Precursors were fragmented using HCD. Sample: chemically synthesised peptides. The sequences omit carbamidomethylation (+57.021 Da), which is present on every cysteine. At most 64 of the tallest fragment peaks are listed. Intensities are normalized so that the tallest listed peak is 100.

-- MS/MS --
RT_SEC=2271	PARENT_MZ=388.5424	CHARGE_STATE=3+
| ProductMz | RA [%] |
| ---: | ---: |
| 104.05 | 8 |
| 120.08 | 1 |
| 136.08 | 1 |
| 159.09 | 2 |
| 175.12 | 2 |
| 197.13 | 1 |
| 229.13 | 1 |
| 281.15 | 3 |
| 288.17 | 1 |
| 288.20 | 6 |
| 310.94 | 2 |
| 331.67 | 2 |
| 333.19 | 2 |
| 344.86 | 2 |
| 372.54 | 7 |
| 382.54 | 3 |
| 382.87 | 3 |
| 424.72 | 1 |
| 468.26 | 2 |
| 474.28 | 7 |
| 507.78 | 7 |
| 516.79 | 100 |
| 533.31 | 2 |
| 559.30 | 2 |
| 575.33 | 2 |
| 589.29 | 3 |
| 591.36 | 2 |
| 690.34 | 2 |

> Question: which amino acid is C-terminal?
Arginine (R)

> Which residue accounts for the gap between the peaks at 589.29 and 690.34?
The peaks are 101.05 apart, matching threonine (T) with residue mass 101.05.

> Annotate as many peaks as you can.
{"516.79": "y8^2", "104.05": "Imm-M", "474.28": "y3", "507.78": "y8-18^2", "288.20": "y2", "382.87": "precursor-18^3 M+1", "382.54": "precursor-18^3", "589.29": "b5", "575.33": "y4", "175.12": "y1", "468.26": "y7^2", "159.09": "Imm-W", "690.34": "b6", "559.30": "internal PRGFT", "344.86": "y8^3", "288.17": "y4^2", "229.13": "y3-17^2", "120.08": "Imm-F"}

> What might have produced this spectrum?
MPRGFTWLR
Reliability: 99%